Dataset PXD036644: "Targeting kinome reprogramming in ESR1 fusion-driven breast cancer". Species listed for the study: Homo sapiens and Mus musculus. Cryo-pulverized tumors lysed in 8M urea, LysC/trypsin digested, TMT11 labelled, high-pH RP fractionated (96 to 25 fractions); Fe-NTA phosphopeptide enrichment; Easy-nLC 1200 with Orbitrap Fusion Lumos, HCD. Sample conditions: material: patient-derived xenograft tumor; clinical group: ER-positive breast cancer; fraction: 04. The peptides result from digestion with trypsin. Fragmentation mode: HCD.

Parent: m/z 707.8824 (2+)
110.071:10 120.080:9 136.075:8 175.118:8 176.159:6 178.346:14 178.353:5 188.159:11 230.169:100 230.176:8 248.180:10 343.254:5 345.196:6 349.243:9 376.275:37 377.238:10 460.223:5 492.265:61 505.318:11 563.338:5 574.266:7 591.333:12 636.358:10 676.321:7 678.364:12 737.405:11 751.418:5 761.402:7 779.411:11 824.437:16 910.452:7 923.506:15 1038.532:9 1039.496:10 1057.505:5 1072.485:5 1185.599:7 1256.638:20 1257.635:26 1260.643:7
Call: (+229.16)-FDVSTMEK(+229.16), probability 99%
Chemical formula: C57[13C]8H105N11[15N]2O19S
Calculated monoisotopic mass: 1413.7579 Da
Precursor error: -5.4 ppm
Explained intensity: 67%
Organism: Mus musculus
Peaks accounted for:
230.17  intact tag
492.27  b2
376.28  y1
824.44  y5
923.51  y6
591.33  b3
678.36  b4
505.32  y2
737.41  y4
779.41  b5
636.36  y3
1039.50  b7
377.24  b1
1038.53  y7
120.08  F immonium
349.24  a1
910.45  b6
761.40  b5-18
751.42  a5
563.34  a3